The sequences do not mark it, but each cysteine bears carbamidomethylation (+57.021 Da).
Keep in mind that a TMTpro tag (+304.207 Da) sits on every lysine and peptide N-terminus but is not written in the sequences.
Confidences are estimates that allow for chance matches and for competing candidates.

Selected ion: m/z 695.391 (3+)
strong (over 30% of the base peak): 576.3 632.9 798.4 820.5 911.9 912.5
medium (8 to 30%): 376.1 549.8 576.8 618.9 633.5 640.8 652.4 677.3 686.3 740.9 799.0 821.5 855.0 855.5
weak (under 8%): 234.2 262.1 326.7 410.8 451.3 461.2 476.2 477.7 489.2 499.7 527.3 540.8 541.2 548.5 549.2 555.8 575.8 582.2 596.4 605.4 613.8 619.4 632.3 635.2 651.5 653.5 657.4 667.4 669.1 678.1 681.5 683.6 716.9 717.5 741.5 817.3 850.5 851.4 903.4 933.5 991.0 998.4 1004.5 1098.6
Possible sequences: {"IPHEGIEALPAPPPWR": "99%"}
Mods: only the fixed ones
Theoretical neutral mass: 2083.1539 Da
Backbone bonds with an ion: 4 of 15
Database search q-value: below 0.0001
Protein match: MoxR-like ATPase (KY5_6891, A0A291QJK7)
Peak labels:
- 820.5: y7
- 1004.5: y9
- 576.3: b8^2+
- 632.9: b9^2+
- 681.5: b10^2+
- 652.4: y5 or b3
- 821.5: y7 13C

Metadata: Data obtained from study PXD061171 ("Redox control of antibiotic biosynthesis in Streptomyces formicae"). Sample origin: Streptomyces formicae. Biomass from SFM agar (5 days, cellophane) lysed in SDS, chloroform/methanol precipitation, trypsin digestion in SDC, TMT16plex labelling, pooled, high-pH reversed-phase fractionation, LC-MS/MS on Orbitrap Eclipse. Experimental condition: material: whole-cell biomass; medium: SFM agar; time: 5 days growth. Enzyme used for proteolysis: trypsin. Acquisition details: instrument Orbitrap Eclipse, fragmentation CID. Fragments were measured at unit resolution, so match them within 0.5 m/z.